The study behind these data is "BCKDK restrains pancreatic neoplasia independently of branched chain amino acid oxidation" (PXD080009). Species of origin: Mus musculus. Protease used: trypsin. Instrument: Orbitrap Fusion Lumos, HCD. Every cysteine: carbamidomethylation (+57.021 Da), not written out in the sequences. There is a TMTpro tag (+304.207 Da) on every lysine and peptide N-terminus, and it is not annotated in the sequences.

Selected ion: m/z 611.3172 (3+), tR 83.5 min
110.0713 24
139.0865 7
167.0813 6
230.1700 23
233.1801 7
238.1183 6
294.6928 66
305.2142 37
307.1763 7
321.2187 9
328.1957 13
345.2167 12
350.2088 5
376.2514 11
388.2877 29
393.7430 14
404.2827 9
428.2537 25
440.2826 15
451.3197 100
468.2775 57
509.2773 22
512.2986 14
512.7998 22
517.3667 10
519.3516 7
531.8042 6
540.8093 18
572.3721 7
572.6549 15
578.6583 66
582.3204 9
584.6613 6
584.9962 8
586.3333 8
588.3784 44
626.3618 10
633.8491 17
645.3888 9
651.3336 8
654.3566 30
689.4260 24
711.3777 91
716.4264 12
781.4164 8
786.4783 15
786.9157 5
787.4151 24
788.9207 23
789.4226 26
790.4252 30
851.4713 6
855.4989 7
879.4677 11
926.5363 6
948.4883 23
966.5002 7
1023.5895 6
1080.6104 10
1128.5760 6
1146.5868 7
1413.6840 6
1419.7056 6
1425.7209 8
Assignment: YWGPAS(+79.97)PTHK
Probability: 99%
Other candidates: n/a
PTMs: phosphorylation on S6
Formula: C70[13C]14H125N16[15N]4O23P
Monoisotopic mass: 1830.9315 Da
Cleavages seen: 8 of 9
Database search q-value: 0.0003
Source protein: Epidermal growth factor receptor kinase substrate 8-like protein 2 (Eps8l2, Q99K30)
Protein's organism: Mus musculus
Explained peaks: 110.0713: imm H, 294.6928: y2^2, 305.2142: tag ion, 345.2167: y3^2, 393.7430: y4^2, 428.2537: y5-H3PO4^2, 440.2826: a1, 451.3197: y1, 468.2775: b1, 512.2986: y7-H3PO4^2, 540.8093: y8-H3PO4^2, 578.6583: p-H3PO4^3, 588.3784: y2, 626.3618: a2, 633.8491: y9-H3PO4^2, 654.3566: b2, 689.4260: y3, 711.3777: b3, 786.4783: y4, 790.4252: b4-H2O, 851.4713: a5, 855.4989: y5-H3PO4, 879.4677: b5, 926.5363: y6-H3PO4, 948.4883: b6-H3PO4, 1023.5895: y7-H3PO4, 1080.6104: y8-H3PO4, 1146.5868: b8-H3PO4